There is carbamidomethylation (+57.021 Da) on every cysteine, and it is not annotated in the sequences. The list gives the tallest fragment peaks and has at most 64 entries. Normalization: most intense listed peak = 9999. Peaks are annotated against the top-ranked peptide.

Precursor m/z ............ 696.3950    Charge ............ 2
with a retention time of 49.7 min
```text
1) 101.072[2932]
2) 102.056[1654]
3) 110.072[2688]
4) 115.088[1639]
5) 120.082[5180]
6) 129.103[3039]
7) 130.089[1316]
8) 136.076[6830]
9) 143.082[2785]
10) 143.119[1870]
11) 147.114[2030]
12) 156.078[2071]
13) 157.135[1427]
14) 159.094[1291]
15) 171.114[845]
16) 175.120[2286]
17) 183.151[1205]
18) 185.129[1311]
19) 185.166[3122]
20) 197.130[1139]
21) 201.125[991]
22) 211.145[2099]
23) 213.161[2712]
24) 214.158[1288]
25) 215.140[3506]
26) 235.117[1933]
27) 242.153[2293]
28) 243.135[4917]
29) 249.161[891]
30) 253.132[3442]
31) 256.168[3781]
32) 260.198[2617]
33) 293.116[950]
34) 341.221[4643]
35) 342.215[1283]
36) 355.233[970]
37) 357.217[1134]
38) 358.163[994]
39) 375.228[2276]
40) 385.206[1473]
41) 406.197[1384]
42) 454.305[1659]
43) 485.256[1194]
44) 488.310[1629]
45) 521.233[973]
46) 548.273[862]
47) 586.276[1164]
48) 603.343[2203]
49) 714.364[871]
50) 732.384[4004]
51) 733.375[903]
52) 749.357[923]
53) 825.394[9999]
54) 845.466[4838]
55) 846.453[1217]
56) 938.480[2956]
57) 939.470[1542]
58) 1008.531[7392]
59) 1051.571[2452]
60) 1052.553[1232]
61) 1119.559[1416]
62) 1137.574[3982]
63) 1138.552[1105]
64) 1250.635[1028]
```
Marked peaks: 825.394 [y6] | 136.076 [imm(Y)] | 120.082 [imm(F)] | 341.221 [b3] | 185.166 [a2] | 938.480 [y7] | 101.072 [imm(Q)] | 213.161 [b2] | 1051.571 [y8] | 175.120 [y1] | 454.305 [b4] | 102.056 [imm(E)]
Top hit: VLQIIPYEFNR
Est. probability: 99%
Mods: none
Elemental formula: C66H102N16O17
Calculated mass: 1390.7609 Da
Precursor error: +10.5 ppm
Intensity explained: 31%
Bond coverage: 5 of 10
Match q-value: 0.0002
Protein match: Receptor-type tyrosine-protein phosphatase alpha (PTPRA, P18433)
Residues: 564-574
Species: Homo sapiens

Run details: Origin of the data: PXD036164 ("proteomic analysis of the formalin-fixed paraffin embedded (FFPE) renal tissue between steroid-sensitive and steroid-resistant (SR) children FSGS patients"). This sample is of Homo sapiens origin. Protease used: trypsin. How were the spectra acquired? On Q Exactive HF, using HCD.